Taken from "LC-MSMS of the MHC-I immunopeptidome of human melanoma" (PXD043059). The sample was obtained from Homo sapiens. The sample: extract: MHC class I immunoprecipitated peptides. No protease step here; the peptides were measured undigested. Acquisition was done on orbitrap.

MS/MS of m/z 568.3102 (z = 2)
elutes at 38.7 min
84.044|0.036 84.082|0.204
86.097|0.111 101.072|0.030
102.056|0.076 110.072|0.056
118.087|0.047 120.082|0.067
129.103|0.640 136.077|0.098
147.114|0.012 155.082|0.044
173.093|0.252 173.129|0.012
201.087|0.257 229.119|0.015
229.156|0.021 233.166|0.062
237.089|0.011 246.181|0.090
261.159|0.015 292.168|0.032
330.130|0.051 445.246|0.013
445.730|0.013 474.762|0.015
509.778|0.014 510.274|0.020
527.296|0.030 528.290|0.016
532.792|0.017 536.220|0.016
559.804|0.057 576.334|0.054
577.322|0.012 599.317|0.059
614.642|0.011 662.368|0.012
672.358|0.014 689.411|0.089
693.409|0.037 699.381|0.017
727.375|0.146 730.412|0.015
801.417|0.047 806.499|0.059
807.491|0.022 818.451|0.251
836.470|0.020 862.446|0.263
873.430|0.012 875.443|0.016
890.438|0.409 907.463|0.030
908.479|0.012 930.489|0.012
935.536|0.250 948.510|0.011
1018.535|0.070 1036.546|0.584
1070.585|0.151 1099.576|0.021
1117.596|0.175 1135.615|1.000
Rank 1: AEELRQYKV (confidence 0.99)
Calculated mass: 1134.6033 Da | Intensity explained: 59% | Backbone bonds with an ion: 8 of 8 | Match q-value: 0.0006 | Residues whose order the peaks leave open: none
Fragment annotation: {"84.044": "imm E-H2O", "84.082": "imm K-NH3", "86.097": "imm L/I", "101.072": "imm Q", "102.056": "imm E", "118.087": "y1", "136.077": "imm Y", "173.093": "a2", "201.087": "b2", "229.156": "y2-NH3", "246.181": "y2", "330.130": "b3", "445.730": "b7 2+", "509.778": "b8 2+", "527.296": "internal ELRQ", "532.792": "y8 2+", "559.804": "prec-NH3 2+", "599.317": "b5", "693.409": "y5", "699.381": "a6", "727.375": "b6", "806.499": "y6", "862.446": "a7", "890.438": "b7", "935.536": "y7", "1018.535": "b8", "1135.615": "prec"}